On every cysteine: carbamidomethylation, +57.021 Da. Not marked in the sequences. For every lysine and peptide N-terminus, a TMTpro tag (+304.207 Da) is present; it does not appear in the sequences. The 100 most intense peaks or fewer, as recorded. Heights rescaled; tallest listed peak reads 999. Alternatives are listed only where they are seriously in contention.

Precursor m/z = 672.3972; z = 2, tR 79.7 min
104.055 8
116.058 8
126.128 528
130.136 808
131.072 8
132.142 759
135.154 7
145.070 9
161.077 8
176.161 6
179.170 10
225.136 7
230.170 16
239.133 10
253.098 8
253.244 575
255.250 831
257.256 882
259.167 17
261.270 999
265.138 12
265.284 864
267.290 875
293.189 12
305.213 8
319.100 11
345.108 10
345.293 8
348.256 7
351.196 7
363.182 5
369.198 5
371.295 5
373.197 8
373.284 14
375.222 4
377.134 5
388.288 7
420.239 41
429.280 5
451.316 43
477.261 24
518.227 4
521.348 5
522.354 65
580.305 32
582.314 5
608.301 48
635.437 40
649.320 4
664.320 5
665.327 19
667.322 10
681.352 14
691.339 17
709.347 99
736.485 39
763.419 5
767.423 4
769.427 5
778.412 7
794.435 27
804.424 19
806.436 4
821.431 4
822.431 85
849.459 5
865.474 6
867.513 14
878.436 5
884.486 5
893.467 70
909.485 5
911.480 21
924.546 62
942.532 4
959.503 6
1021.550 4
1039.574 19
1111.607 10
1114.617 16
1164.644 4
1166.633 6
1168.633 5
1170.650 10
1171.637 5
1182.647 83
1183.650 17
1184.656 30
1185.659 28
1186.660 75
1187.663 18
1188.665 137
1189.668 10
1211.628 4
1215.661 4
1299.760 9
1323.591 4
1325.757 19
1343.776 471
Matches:
* DGMTIAK - 0.90
Formula: C46[13C]14H104N10[15N]4O17S; Mass error: +1.7 ppm; Share of listed intensity explained: 36%; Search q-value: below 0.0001; Residues whose order the peaks leave open: none
Ions assigned:
- 126.128: tag reporter
- 130.136: tag reporter
- 132.142: tag reporter
- 135.154: tag reporter
- 305.213: whole tag
- 420.239: b1
- 451.316: y1
- 477.261: b2
- 522.354: y2
- 580.305: a3
- 608.301: b3
- 635.437: y3
- 681.352: a4
- 691.339: b4-H2O
- 709.347: b4
- 736.485: y4
- 794.435: a5
- 804.424: b5-H2O
- 822.431: b5
- 865.474: a6
- 893.467: b6
- 924.546: y6
- 1343.776: parent

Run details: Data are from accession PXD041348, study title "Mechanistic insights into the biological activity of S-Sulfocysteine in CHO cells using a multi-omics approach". Source organism: Cricetulus griseus. Recorded for this sample: run type: fraction series; strain: CHO-K1 GS; material: cells; extract: tryptic peptides, high pH reversed-phase fraction; fraction: fraction 3. The peptides result from digestion with trypsin. The mass spectrometer used for acquisition was timsTOF Pro.